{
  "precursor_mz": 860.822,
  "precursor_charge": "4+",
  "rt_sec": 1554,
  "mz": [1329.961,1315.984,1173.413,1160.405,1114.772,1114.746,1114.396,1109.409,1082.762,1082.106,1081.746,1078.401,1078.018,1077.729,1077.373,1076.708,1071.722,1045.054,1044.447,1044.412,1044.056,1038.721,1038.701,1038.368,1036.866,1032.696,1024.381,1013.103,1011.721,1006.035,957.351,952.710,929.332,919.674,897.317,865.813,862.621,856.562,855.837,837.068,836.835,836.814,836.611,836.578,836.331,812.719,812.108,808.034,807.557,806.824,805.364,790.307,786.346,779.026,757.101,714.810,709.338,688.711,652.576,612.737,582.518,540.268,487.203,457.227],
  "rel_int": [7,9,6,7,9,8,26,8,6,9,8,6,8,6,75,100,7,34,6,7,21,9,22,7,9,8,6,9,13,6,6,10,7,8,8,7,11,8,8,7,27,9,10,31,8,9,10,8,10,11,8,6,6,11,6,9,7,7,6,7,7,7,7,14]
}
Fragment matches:
m/z 540.268: y4
m/z 714.810: y11^2
m/z 1173.413: y18^2
m/z 1315.984: y20^2
m/z 1038.368: y24^3
m/z 779.026: y24^4
m/z 1076.708: y25^3
m/z 1114.396: y26^3
m/z 457.227: b4
m/z 612.737: b10^2
m/z 865.813: b14^2
m/z 929.332: b22^3
m/z 806.824: y13-98^2
m/z 1078.401: b9-17
m/z 836.331: precursor-98^4
m/z 856.562: precursor-17^4
m/z 487.203: int. LDEE
m/z 836.578: precursor-98^4+i
m/z 836.835: precursor-98^4+2i
m/z 1038.701: y24^3+i
Best match: VLDEEGS[Phospho]EREFDEDS[Phospho]DEKEEEEDTYEK
Match probability: 70%
Other candidates: VLDEEGS[Phospho]EREFDEDSDEKEEEEDT[Phospho]YEK (10%); VLDEEGS[Phospho]EREFDEDSDEKEEEEDTY[Phospho]EK (5%)
The site of the modification is ambiguous.
From protein: 17S U2 SnRNP complex component HTATSF1 (HTATSF1, O43719)
Location: 610-636

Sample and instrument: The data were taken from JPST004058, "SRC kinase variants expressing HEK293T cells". The biological material was derived from Homo sapiens. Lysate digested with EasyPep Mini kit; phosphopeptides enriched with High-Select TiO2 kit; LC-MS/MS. Recorded for this sample: strain: HEK293T; material: cell lysate; extract: TiO2 phosphopeptide enrichment. The proteins had been digested by trypsin.